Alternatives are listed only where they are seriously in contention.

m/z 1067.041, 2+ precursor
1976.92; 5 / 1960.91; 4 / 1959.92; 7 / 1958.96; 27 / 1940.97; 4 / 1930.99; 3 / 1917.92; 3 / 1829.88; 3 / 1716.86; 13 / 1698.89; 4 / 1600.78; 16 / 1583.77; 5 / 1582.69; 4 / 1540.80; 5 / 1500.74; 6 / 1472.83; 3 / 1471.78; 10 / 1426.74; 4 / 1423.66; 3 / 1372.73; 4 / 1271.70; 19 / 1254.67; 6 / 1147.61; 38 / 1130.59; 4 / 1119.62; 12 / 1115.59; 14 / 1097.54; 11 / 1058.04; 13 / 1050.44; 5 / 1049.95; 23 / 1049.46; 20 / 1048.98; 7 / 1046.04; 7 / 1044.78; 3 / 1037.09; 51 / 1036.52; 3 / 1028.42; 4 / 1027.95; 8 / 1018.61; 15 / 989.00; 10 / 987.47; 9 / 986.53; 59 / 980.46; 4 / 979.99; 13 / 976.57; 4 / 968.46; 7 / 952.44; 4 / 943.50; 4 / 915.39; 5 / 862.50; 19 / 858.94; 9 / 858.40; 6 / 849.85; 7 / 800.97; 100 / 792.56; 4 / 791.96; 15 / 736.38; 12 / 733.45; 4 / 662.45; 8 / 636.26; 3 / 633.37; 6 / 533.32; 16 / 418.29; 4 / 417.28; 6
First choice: [TMTpro]-LDEAEREPGAQSEIER (confidence 99%)
Chemical formula: C82[13C]7H146N24[15N]2O34
Monoisotopic mass: 2132.0670 Da
Explained intensity: 70%
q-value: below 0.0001
Protein match: Uncharacterized protein (KY5_0425, A0A291Q1P0)
Organism: Streptomyces formicae
Assigned peaks:
1976.92; 5 "unknown" / 1960.91; 4 "unknown" / 1959.92; 7 "b15 iso1" / 1958.96; 27 "b15" / 1940.97; 4 "b15-H2O" / 1930.99; 3 "a15" / 1917.92; 3 "unknown" / 1829.88; 3 "b14" / 1716.86; 13 "b13" / 1698.89; 4 "unknown" / 1600.78; 16 "y14" / 1583.77; 5 "y14-NH3" / 1582.69; 4 "y14-H2O" / 1540.80; 5 "unknown" / 1500.74; 6 "b11" / 1472.83; 3 "unknown" / 1471.78; 10 "y13" / 1426.74; 4 "unknown" / 1423.66; 3 "unknown" / 1372.73; 4 "b10" / 1271.70; 19 "y11" / 1254.67; 6 "y11-NH3" / 1147.61; 38 "b7" / 1130.59; 4 "b7-NH3" / 1119.62; 12 "a7" / 1115.59; 14 "y10" / 1097.54; 11 "y10-H2O" / 1058.04; 13 "precursor-H2O²⁺" / 1050.44; 5 "unknown" / 1049.95; 23 "unknown" / 1049.46; 20 "unknown" / 1048.98; 7 "unknown" / 1046.04; 7 "unknown" / 1044.78; 3 "unknown" / 1037.09; 51 "unknown" / 1036.52; 3 "unknown" / 1028.42; 4 "unknown" / 1027.95; 8 "unknown" / 1018.61; 15 "b6" / 989.00; 10 "unknown" / 987.47; 9 "y9 iso1" / 986.53; 59 "y9" / 980.46; 4 "unknown" / 979.99; 13 "b15²⁺" / 976.57; 4 "unknown" / 968.46; 7 "y9-H2O" / 952.44; 4 "unknown" / 943.50; 4 "unknown" / 915.39; 5 "unknown" / 862.50; 19 "b5" / 858.94; 9 "unknown" / 858.40; 6 "y15²⁺" / 849.85; 7 "unknown" / 800.97; 100 "y14²⁺" / 792.56; 4 "unknown" / 791.96; 15 "y14-H2O²⁺" / 736.38; 12 "y13²⁺" / 733.45; 4 "b4" / 662.45; 8 "b3" / 636.26; 3 "unknown" / 633.37; 6 "y5" / 533.32; 16 "b2" / 418.29; 4 "unknown" / 417.28; 6 "y3"

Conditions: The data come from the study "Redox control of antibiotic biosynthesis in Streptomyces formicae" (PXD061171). The sample was obtained from Streptomyces formicae. Experimental condition: material: whole-cell biomass; medium: SFM agar; time: 5 days growth. The digest was prepared with trypsin. Spectra were recorded on Orbitrap Eclipse using CID fragmentation. Low-resolution MS/MS; allow 0.5 m/z on fragment masses.